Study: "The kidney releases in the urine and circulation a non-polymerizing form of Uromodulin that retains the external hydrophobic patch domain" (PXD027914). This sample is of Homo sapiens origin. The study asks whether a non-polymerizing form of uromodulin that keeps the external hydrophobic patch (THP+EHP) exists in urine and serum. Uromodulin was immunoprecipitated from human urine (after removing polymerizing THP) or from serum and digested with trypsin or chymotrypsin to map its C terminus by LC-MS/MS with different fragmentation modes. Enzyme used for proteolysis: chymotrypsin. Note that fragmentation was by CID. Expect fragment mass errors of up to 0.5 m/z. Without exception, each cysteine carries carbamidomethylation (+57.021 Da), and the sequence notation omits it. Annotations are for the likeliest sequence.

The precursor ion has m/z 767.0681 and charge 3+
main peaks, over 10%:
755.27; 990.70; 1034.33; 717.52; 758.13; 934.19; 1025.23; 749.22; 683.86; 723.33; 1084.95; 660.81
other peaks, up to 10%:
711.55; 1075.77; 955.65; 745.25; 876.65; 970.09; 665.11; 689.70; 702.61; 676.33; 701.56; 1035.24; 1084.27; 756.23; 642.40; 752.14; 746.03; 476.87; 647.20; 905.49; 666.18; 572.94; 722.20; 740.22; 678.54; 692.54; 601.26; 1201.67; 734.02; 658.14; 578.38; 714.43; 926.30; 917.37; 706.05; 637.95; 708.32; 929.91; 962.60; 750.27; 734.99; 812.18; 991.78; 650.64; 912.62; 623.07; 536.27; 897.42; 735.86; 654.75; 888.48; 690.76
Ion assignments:
m/z 572.94: y10++
m/z 1201.67: y11
m/z 601.26: y11++
m/z 734.02: b14++
m/z 876.65: b16++
m/z 934.19: b17++
m/z 990.70: b18++
m/z 660.81: b18+++
m/z 1034.33: b19++
m/z 1084.95: b20++
m/z 1025.23: b19-H2O++
m/z 1075.77: b20-H2O++
Possible peptides:
1. DRNTGLITVQGPVDREDLSTL (99%)
Modified residues: none
Formula: C96H163N29O36
Calculated mass: 2298.1816 Da
Intensity explained: 32%
Cleavages seen: 8 of 20
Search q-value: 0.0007
Organism: Homo sapiens
Precursor neutral mass: 2298.182 Da